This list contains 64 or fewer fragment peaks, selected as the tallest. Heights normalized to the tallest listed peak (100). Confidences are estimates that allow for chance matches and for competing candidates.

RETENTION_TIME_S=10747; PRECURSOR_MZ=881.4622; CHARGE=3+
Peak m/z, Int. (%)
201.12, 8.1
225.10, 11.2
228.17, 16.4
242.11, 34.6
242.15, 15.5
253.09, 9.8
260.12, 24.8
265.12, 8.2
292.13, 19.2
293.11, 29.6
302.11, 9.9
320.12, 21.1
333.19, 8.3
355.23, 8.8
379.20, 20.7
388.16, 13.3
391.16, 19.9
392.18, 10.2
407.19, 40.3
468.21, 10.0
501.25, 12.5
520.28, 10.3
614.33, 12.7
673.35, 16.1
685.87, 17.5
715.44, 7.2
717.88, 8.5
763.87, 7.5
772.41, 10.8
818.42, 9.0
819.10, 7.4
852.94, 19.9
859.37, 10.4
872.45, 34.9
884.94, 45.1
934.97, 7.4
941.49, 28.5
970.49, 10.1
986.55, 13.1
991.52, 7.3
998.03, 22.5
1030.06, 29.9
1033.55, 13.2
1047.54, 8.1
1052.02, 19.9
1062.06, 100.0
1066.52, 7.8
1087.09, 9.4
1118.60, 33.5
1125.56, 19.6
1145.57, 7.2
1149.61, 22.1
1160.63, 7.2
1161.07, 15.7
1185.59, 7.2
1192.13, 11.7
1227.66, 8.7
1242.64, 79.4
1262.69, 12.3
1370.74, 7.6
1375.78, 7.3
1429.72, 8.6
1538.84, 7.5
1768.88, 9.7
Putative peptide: STAFIGALLPDDKKETLQFVSM(+15.99)SK
Estimated probability: 90%
Close rivals: none
Modified residues: oxidation on M22
Chemical formula: C118H192N28O38S
Theoretical neutral mass: 2641.3673 Da
Explained intensity: 44%
Precursor neutral mass: 2641.365 Da
Fragment annotation: 242.11 = b3-H2O+, 242.15 = int(IGA), 260.12 = b3+, 355.23 = int(IGAL), 379.20 = a4+, 407.19 = b4+, 468.21 = y4+, 520.28 = b5+, 852.94 = y15-CH4SO++, 884.94 = y15++, 941.49 = y16++, 998.03 = y17++, 1030.06 = y19-CH4SO++, 1033.55 = y18++, 1062.06 = y19++, 1118.60 = y20++, 1185.59 = y10+, 1192.13 = y21++, 1227.66 = y22++, 1768.88 = y15+

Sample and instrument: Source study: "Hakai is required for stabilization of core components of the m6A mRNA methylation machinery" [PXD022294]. The specimen is from Drosophila melanogaster. Sample conditions: strain: S2R+; material: cells; genotype: control knockdown (lacZ dsRNA). The proteins underwent trypsin digestion. Spectra from Q Exactive Plus, fragmentation method HCD.